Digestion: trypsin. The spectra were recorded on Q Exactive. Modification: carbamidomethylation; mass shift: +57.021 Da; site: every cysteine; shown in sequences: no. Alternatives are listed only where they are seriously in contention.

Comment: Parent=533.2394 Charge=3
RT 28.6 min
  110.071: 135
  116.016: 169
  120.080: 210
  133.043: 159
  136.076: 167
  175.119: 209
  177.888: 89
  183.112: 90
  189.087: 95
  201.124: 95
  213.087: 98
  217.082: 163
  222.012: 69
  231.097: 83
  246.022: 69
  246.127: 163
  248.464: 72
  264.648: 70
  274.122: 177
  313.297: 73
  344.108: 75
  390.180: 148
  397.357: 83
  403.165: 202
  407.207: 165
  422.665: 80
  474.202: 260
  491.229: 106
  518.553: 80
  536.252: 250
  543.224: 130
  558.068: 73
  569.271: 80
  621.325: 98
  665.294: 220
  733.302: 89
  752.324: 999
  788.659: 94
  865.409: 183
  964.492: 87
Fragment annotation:
175.119	y1
407.207	y3
536.252	y4
665.294	y5
752.324	y6
865.409	y7
274.122	b2
403.165	b3
474.202	b4
733.302	b6
390.180	y3-17
133.043	a1
246.127	a2
183.112	int. IS-18
189.087	int. SE-28
201.124	int. IS
213.087	int. ET-18
217.082	int. SE
231.097	int. ET
Assignment: CLEACVISEETMR - 99%
Modified residues: only the fixed ones; Elemental formula: C63H108N18O24S3; Calculated monoisotopic mass: 1596.6946 Da; Mass error: +1.1 ppm